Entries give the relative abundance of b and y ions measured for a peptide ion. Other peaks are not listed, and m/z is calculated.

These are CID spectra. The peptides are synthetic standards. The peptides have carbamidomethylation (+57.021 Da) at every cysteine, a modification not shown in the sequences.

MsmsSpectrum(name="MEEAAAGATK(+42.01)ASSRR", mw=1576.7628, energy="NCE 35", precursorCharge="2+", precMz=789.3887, mz_values=np.array([261.090,390.133,418.252,424.241,459.759,461.170,488.270,505.284,523.789,532.207,559.307,576.321,594.826,603.244,659.347,702.333,723.868,731.303,746.427,832.351,847.474,918.512,975.533,1002.456,1046.570,1073.493,1117.607,1317.687,1403.658]), intensity_values=np.array([80,50,20,20,30,40,180,30,70,50,260,40,899,50,999,20,50,80,40,10,30,20,50,30,40,20,20,10,190]), assignment=["b2","b3","y3","y7^2","y8^2","b4","y9^2","y4","y10^2","b5","y11^2","y5","y12^2","b6","y13^2","b14^2","y14^2","b8","y6","b9","y7","y8","y9","b10","y10","b11","y11","y13","b14"])

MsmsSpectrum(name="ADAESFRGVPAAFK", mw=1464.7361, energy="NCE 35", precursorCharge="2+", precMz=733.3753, mz_values=np.array([294.181,365.218,387.151,436.255,515.751,533.308,540.303,551.270,586.788,604.825,632.377,640.343,660.323,689.398,697.857,777.353,834.374,933.442,992.568,1079.600,1101.532,1172.569,1319.638]), intensity_values=np.array([60,40,30,10,30,270,80,20,30,20,20,999,20,40,20,20,20,320,20,40,60,170,110]), assignment=["y2","y3","b4","y4","b10^2","y5","y10^2","b11^2","b12^2","y11^2","y6","y12^2","b13^2","y7","y13^2","b7","b8","b9","y9","y10","b11","b12","b13"])

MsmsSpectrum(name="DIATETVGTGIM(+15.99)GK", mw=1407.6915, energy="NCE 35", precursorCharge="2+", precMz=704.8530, mz_values=np.array([204.134,229.118,300.155,351.170,401.203,464.254,504.755,521.275,530.246,555.279,590.798,622.323,631.293,647.340,679.344,730.362,778.413,787.383,879.460,888.431,945.452,1008.503,1058.536,1109.551,1180.588,1205.572,1262.593]), intensity_values=np.array([20,40,40,180,60,90,20,330,80,60,210,250,150,20,999,170,220,100,280,150,40,140,140,130,70,100,20]), assignment=["y2","b2","b3","y3","b4","y4","y10^2","y5","b5","y11^2","y12^2","y6","b6","y13^2","y7","b7","y8","b8","y9","b9","b10","y10","b11","y11","y12","b12","b13"])